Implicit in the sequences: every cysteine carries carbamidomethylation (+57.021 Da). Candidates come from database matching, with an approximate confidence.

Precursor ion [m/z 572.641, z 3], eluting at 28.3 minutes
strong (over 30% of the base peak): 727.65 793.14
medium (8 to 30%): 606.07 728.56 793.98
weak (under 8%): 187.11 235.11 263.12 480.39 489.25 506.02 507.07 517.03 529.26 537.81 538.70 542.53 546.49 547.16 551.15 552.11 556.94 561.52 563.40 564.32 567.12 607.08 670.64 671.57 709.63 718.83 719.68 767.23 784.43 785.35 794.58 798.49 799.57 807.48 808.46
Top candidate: MMNEAEPIKEVIAIK, 90%
Matched intensity: 61%; Backbone bonds with an ion: 4 of 14; Neutral mass: 1714.901 Da; Order taken from the database: A5-K15
Fragment matches:
ion	m/z
y13 2+	727.65
y14 2+	793.14
y11 2+	606.07
y12 2+	670.64
a2	235.11
b2	263.12
y10-H2O 2+	561.52

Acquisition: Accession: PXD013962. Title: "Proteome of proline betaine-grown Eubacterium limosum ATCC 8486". organism=Eubacterium limosum. Recorded for this sample: strain: ATCC 8486; material: cells; medium: defined medium with 50 mM proline betaine; treatment: growth substrate proline betaine. Digestion of the proteins employed trypsin. Mass spectrometer: Orbitrap Fusion. Fragment tolerance: 0.5 m/z.